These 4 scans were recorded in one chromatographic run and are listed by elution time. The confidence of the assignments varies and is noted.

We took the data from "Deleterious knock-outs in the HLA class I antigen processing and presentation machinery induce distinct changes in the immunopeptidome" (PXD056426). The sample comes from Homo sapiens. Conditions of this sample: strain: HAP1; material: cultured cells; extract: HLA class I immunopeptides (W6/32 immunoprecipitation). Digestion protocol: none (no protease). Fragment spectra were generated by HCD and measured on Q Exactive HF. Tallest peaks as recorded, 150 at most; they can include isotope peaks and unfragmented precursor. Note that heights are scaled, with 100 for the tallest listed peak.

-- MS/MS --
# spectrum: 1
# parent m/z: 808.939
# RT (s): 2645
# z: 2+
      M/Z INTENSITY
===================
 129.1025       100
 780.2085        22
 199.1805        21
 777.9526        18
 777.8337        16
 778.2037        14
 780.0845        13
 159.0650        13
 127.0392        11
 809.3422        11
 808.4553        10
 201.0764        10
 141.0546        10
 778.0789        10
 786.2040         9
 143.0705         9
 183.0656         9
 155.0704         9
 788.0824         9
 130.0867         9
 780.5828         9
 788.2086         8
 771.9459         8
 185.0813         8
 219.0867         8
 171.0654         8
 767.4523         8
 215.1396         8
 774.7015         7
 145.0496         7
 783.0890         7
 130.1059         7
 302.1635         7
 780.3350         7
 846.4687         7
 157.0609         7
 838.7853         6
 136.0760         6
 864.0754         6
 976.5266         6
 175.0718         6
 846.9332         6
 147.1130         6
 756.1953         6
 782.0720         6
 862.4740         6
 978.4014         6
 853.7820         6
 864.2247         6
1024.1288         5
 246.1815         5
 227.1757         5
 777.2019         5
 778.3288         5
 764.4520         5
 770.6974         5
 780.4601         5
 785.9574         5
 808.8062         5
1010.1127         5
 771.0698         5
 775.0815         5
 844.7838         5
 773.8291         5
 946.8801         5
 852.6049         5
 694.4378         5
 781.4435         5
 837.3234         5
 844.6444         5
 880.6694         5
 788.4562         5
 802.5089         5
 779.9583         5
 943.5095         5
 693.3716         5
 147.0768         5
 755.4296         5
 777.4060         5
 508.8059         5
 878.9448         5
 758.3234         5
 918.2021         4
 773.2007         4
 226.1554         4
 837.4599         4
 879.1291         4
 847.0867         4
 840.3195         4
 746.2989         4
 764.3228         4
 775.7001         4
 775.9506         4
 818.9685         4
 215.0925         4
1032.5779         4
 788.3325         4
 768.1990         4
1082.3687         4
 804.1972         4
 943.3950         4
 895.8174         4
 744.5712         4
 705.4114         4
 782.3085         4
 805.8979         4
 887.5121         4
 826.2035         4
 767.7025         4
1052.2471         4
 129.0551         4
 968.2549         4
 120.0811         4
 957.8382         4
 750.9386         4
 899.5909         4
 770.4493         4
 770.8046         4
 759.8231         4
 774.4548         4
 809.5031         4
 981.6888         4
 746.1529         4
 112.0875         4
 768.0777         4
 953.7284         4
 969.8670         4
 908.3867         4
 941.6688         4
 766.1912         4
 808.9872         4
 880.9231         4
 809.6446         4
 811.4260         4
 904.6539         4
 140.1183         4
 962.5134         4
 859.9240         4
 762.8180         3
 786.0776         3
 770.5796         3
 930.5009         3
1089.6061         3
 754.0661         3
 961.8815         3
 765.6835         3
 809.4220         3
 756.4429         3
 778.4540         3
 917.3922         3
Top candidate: no reliable match

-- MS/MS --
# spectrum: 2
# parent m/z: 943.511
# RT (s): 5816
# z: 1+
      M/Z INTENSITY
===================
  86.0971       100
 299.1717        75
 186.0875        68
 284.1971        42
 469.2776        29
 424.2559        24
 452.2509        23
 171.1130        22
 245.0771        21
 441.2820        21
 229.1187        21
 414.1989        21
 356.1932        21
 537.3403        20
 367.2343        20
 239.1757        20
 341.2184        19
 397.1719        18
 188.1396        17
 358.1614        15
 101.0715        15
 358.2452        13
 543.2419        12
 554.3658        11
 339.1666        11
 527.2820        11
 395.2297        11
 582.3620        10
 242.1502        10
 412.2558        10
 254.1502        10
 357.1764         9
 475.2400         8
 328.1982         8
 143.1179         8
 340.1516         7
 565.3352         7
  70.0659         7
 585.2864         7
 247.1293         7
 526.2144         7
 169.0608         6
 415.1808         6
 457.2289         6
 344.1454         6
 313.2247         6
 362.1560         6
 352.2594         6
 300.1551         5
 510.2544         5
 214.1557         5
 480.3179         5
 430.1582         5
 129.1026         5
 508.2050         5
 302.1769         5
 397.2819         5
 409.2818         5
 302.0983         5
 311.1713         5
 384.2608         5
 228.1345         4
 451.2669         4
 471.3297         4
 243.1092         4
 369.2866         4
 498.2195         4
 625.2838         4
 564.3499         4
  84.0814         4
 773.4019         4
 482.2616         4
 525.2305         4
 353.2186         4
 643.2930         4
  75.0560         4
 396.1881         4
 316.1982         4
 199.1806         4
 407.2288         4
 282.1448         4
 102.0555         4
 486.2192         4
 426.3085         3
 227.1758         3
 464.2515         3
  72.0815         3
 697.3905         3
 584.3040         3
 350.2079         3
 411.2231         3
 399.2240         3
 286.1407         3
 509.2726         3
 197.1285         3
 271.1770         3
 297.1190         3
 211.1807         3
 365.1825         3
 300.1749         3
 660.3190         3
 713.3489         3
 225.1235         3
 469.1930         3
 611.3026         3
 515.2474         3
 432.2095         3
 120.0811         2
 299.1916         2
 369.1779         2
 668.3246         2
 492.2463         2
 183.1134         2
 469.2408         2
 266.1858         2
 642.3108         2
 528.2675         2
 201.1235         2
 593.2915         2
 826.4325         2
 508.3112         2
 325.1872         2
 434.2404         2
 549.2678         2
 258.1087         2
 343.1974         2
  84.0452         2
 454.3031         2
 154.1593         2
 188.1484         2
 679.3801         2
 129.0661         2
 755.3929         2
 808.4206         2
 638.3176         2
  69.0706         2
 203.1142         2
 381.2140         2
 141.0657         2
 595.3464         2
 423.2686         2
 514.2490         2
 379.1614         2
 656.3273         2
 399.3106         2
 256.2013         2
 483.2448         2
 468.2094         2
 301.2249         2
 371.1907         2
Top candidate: GLIGQLDEV
Certainty: 95%
From protein: BAG family molecular chaperone regulator 5 (BAG5, Q9UL15) | Residues: 312-320 | Stretches of unproven order: G1-L2
Matched peaks:
immonium V: 72.08
immonium E-H2O: 84.05
immonium L/I: 86.10
immonium Q: 101.07
immonium E: 102.06
a2+: 143.12
b2+: 171.11
y2-H2O+: 229.12
y2+: 247.13
a3+: 256.20
b3+: 284.20
internal IGQ: 299.17
internal IGQ 13C: 300.17
a4+: 313.22
internal LDE-H2O: 340.15
b4+: 341.22
y3-H2O+: 344.15
internal QLD: 357.18
internal LDE: 358.16
y3+: 362.16
internal LIGQ: 412.26
internal GQLD: 414.20
a5+: 441.28
b5-H2O+: 451.27
b5-NH3+: 452.25
y4-H2O+: 457.23
b5+: 469.28
y4+: 475.24
internal QLDE: 486.22
a6+: 554.37
b6-H2O+: 564.35
b6-NH3+: 565.34
b6+: 582.36
y5-H2O+: 585.29
y6-H2O+: 642.31
y6-NH3+: 643.29
y6+: 660.32
b7-H2O+: 679.38
b7+: 697.39
y7-H2O+: 755.39
y7+: 773.40
b8-H2O+: 808.42
b8+: 826.43

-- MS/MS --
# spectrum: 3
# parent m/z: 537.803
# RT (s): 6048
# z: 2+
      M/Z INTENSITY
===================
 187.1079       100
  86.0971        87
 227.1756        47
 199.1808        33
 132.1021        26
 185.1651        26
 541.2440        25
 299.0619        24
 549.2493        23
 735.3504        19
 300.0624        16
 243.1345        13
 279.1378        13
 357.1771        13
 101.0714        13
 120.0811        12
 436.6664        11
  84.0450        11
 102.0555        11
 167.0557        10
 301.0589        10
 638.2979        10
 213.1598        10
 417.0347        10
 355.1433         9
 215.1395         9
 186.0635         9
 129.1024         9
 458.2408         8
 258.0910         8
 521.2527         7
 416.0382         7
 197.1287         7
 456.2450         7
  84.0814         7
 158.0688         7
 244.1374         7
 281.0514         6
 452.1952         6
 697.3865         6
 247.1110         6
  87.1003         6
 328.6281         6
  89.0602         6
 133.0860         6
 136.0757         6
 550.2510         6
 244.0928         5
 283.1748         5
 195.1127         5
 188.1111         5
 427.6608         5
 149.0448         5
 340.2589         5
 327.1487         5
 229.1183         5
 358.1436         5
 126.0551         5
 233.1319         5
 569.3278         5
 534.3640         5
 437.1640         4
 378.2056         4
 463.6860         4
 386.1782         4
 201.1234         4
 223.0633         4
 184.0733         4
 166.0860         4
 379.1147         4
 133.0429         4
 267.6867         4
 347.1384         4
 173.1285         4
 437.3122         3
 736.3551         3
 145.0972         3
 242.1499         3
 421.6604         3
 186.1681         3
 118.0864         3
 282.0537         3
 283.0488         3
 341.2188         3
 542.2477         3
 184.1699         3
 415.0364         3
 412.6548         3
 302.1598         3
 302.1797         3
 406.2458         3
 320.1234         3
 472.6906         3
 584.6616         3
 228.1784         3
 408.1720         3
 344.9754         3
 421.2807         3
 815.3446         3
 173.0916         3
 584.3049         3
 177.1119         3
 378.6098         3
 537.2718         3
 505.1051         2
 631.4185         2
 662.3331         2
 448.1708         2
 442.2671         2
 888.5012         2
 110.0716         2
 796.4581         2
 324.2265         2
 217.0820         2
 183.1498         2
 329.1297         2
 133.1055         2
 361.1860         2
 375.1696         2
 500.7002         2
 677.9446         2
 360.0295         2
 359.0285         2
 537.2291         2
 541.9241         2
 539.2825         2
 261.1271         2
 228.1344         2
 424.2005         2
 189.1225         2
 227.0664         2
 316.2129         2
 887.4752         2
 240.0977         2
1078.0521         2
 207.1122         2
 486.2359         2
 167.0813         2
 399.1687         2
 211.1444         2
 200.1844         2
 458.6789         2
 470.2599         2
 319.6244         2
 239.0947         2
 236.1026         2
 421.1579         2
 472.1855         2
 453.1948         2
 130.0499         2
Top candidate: VLQDIQVM[+15.9949]L
Certainty: 90%
From protein: DNA replication licensing factor MCM5 (MCM5, P33992) | Residues: 120-128 | Stretches of unproven order: V1-L2
Matched peaks:
immonium Q-NH3: 84.05
immonium L/I: 86.10
immonium L/I 13C: 87.10
immonium Q: 101.07
y1+: 132.10
y1+ 13C: 133.11
a2+: 185.17
a2+ 13C: 186.17
b2+: 213.16
y2-CH4SO+: 215.14
y2-H2O+: 261.13
y2+: 279.14
b3+: 341.22
internal LQD: 357.18
internal QVM[+15.9949]: 375.17
y3+: 378.21
y4-CH4SO+: 442.27
b4+: 456.25
internal LQDI: 470.26
b5+: 569.33
b6+: 697.39
b7+: 796.46

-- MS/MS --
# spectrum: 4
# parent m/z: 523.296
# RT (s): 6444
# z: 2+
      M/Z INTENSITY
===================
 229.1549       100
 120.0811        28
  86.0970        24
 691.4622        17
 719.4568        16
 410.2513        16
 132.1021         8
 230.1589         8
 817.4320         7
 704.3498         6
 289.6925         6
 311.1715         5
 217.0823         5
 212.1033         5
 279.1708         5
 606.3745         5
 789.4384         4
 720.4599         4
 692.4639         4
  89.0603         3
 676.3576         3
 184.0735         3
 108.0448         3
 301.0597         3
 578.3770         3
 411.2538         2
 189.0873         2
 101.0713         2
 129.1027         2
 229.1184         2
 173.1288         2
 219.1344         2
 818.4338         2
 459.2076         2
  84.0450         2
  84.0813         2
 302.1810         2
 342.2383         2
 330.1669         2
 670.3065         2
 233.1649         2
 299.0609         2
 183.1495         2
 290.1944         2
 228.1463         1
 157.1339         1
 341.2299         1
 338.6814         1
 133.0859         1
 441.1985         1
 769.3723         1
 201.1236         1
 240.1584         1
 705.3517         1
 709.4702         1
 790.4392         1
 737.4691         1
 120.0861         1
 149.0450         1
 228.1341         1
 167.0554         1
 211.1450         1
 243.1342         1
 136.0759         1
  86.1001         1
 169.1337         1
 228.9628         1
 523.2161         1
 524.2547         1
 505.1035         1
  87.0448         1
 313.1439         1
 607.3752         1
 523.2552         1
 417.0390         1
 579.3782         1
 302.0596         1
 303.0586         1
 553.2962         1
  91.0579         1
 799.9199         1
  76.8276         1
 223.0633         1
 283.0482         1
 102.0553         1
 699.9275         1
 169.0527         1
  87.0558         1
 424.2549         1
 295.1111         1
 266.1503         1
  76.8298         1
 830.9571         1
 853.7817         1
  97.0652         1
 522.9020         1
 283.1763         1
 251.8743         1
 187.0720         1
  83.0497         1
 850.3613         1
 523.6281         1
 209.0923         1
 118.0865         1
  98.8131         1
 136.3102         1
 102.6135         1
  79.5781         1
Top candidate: not identified